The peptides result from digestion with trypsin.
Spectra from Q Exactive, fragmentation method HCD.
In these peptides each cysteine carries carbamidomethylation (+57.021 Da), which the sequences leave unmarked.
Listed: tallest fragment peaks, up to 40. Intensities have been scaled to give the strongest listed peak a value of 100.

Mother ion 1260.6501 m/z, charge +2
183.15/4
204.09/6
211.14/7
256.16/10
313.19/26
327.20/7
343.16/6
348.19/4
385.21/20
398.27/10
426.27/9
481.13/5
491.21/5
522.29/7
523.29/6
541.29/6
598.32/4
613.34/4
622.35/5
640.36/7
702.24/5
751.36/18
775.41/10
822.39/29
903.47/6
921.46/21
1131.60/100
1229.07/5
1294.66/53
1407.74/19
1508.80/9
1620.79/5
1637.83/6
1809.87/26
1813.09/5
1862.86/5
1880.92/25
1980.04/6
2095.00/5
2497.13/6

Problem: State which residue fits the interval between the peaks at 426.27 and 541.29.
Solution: The residue mass of aspartate (D) is 115.03, which matches the gap of 115.02.

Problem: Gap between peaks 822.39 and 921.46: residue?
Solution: Taking the difference yields 99.07, in agreement with valine (V), residue mass 99.07.

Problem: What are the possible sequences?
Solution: GVVGIDVAGDETLYPIVANDEFVK
Match probability: 99%
Alternatives: -

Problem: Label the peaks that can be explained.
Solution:
ion	m/z
y4	522.29
y6	751.36
y7	822.39
y8	921.46
y10	1131.60
y11	1294.66
y12	1407.74
y13	1508.80
y14	1637.83
y16	1809.87
y17	1880.92
y19	2095.00
b3	256.16
b4	313.19
b5	426.27
b6	541.29
b7	640.36
y14-NH3	1620.79
b6-H2O	523.29
b7-H2O	622.35
a5	398.27
int PI-CO	183.15
int PI	211.14
int DVAG	343.16
int VGID	385.21
int DEFV	491.21

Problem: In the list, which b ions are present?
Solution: b3, b4, b5, b6 and b7.

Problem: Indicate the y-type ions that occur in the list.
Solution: y4, y6, y7, y8, y10, y11, y12, y13, y14, y16, y17 and y19.

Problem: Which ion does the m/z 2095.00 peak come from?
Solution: That's y19 at m/z 2095.00, in other words the last 19 residues (DVAGDETLYPIVANDEFVK), charge 1+.